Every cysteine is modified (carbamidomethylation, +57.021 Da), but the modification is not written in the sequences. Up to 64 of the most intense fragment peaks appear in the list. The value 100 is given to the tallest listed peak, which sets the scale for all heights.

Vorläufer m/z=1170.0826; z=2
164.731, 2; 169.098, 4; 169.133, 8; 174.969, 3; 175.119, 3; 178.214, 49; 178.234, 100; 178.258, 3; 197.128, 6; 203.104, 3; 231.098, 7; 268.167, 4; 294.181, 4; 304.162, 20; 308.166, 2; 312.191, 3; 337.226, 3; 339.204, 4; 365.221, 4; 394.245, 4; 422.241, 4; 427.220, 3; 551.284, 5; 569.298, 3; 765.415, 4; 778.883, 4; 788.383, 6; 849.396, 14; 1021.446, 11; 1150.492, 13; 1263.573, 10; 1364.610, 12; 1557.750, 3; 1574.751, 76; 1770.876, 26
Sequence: TELGPAPVPLTIEGDTLSEDER - strong, 90%
Modifications: none | Calculated monoisotopic mass: 2338.1540 Da | Precursor mass error: -1.4 ppm | Explained intensity: 57% | Bond coverage: 10 of 21 | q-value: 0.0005 | Measured neutral mass: 2338.151 Da | Order not fixed by the main ion series: T1-E2, L3-A6, P7-V8, P9-L10, G14-D15, T16-D20
What each peak is: {"175.119": "y1", "304.162": "y2", "849.396": "y7", "1021.446": "y9", "1150.492": "y10", "1263.573": "y11", "1364.610": "y12", "1574.751": "y14", "1770.876": "y16", "231.098": "b2", "569.298": "b6", "765.415": "b8", "778.883": "y14-18^2", "551.284": "b6-18", "203.104": "a2", "169.098": "int PA", "169.133": "int PV-28", "197.128": "int PV", "268.167": "int LGP", "294.181": "int PVP", "312.191": "int PLT", "339.204": "int LGPA", "365.221": "int PAPV"}

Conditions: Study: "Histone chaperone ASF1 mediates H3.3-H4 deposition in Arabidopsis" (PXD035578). Species sampled: Arabidopsis thaliana. Sample details: strain: Col-0; method: IP-MS, 140 min gradient, Orbitrap. Proteins were subjected to digestion with trypsin. How were the ions fragmented? By HCD.